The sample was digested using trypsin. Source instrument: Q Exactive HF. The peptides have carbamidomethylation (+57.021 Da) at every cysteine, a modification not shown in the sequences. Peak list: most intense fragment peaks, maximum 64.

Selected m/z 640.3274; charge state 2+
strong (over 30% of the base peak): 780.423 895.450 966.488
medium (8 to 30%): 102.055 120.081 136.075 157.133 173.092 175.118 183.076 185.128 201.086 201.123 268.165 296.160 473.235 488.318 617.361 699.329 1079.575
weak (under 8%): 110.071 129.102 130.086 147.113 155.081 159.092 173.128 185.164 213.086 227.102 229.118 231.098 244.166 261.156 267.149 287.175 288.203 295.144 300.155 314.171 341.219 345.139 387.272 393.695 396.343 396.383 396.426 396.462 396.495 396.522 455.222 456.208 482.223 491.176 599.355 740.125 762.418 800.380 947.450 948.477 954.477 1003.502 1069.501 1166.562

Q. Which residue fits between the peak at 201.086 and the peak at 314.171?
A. gap=113.085; residue=leucine or isoleucine (L/I); residue mass=113.084

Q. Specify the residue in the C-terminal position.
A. Arginine, R.

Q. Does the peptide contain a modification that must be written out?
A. No, none.

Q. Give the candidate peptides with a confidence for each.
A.
1. EALADYETVIR (99%)

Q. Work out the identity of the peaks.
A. a(1)+ at 102.055, Imm-Y at 136.075, a(2)+ at 173.092, int TV-CO at 173.128, y(1)+ at 175.118, b(2)-H2O+ at 183.076, b(2)+ at 201.086, int TV at 201.123, int ET-H2O at 213.086, int ET at 231.098, y(2)+ at 288.203, b(3)-H2O+ at 296.160, int LAD at 300.155, b(3)+ at 314.171, y(3)+ at 387.272, b(5)-H2O+ at 482.223, y(4)+ at 488.318, y(5)-H2O+ at 599.355, y(5)+ at 617.361, y(6)-H2O+ at 762.418, y(6)+ at 780.423, y(7)+ at 895.450, y(8)-H2O+ at 948.477, y(8)+ at 966.488, y(9)+ at 1079.575
Another precursor seems to contribute: IAFFTPEPDNK/2 at m/z 639.82, with y(1)+ at 147.113, b(2)+ at 185.128, y(2)+ at 261.156, y(4)+ at 473.235, y(6)+ at 699.329, y(7)+ at 800.380, y(8)+ at 947.450